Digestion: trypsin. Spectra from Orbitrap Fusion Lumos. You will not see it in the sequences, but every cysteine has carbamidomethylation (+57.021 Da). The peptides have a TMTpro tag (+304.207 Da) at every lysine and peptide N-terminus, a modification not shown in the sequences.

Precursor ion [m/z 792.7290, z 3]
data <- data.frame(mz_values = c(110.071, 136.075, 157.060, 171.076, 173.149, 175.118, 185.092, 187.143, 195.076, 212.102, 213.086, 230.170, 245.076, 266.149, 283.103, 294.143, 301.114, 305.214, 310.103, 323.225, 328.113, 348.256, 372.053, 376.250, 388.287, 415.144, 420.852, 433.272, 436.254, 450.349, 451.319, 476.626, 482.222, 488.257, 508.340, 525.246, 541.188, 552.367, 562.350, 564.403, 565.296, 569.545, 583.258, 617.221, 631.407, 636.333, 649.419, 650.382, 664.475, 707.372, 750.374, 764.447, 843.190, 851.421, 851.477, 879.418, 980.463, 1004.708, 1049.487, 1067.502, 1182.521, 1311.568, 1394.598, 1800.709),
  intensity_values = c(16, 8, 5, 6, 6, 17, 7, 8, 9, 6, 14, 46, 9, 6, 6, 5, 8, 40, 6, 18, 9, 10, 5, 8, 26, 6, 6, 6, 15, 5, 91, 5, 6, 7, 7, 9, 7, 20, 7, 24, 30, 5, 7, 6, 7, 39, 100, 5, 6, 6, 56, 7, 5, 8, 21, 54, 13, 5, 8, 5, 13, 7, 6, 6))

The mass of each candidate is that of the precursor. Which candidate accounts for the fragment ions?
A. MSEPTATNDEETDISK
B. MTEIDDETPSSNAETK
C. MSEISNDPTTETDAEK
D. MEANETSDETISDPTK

Option D, MEANETSDETISDPTK. Matching b and y ions: 2 for A, 3 for B, 2 for C and 14 for D.

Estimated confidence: firm
Interpreted peaks: DP-CO internal 185.09, DP internal 213.09, DE internal 245.08, cleaved tag 305.21, b1 436.25, y1 451.32, y2 552.37, b2 565.30, y3-H2O 631.41, b3 636.33, y3 649.42, b4 750.37, y4 764.45, a5 851.42, y5 851.48, b5 879.42, b6 980.46, b7-H2O 1049.49, b7 1067.50, b8 1182.52, b9 1311.57, b10-H2O 1394.60